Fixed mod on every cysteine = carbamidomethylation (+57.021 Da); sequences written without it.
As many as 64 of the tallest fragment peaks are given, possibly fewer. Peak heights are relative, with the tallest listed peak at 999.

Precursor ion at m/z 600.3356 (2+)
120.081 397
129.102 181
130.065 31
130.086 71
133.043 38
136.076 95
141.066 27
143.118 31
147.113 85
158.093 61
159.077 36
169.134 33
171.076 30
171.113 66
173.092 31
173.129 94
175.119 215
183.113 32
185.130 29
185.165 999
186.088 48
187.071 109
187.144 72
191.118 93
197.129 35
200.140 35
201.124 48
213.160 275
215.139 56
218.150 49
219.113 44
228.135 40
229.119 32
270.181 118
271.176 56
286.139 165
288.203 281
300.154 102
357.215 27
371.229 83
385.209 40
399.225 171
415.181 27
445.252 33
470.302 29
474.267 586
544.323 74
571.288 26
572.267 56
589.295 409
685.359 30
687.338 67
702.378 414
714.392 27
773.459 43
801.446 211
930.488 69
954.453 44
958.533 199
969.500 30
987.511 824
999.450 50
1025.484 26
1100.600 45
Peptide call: VIGEVLN(deam)GEIR
Assignment confidence: near certain, 99%
Modified residues: deamidation on N7; Elemental formula: C52H90N14O18; Calculated mass: 1198.6558 Da; Error: +0.7 ppm; Matched intensity: 71%; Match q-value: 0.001; Precursor neutral mass: 1198.657 Da; Stretches of unproven order: G8-E9
Annotated peaks: 185.17: a2; 987.51: y9; 474.27: y4; 702.38: y6; 589.30: y5; 288.20: y2; 213.16: b2; 175.12: y1; 801.45: y7; 399.23: b4; 286.14: internal GEV; 270.18: b3; 187.07: internal GE; 300.15: internal IGE; 371.23: a4; 930.49: y8; 171.11: internal IG; 158.09: y1-17; 572.27: y5-17; 271.18: y2-17; 201.12: internal EV-28; 1100.60: y10; 385.21: internal VLN(deam)G; 159.08: internal GE-28; 229.12: internal EV; 143.12: internal IG-28; 685.36: y6-17; 969.50: y9-18; 415.18: internal LN(deam)GE; 571.29: y5-18

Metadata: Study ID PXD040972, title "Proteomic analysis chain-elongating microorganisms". The sample: organism: Clostridium kluyveri-dominated enrichment culture; material: cell pellet; medium: mineral medium. Digestion: trypsin. Tandem mass spectra were obtained on Q Exactive by means of HCD fragmentation.